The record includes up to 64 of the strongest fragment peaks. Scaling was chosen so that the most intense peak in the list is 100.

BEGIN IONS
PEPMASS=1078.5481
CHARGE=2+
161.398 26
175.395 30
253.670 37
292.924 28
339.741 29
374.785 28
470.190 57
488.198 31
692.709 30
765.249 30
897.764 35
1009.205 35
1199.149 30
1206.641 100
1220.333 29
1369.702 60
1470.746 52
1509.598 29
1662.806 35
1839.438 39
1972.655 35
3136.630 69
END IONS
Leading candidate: DGDSIVVTYGGQQSTILFQK
P(correct): 0.60
Also possible: none of these, probability 0.40
Explained peaks: 1206.641 is y11+ | 1369.702 is y12+ | 1470.746 is y13+ | 488.198 is b5+ | 470.190 is b5-H2O+

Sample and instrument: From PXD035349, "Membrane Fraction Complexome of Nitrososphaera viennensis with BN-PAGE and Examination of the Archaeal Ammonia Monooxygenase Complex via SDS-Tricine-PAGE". The sample was sourced from Nitrososphaera viennensis EN76. The study characterises the membrane protein complexes of the ammonia-oxidizing archaeon Nitrososphaera viennensis to determine the subunit composition of the ammonia monooxygenase (AMO) complex. Membrane proteins from bioreactor-grown cells were separated by blue native PAGE, and gel bands were analysed by proteomics. The main AMO band was further resolved by SDS-Tricine-PAGE, and an AmoC band was digested with trypsin, chymotrypsin or GluC to distinguish AmoC homologs. The sample: strain: EN76; material: membrane fraction; medium: freshwater medium with ammonium chloride and pyruvate; setting: continuous bioreactor culture; extract: n-dodecyl-beta-D-maltoside solubilised membrane proteins, gel bands. Enzyme used for proteolysis: trypsin. The mass spectrometer was Q Exactive HF. Fragments with a clear isotope pattern were recalculated as singly charged ions.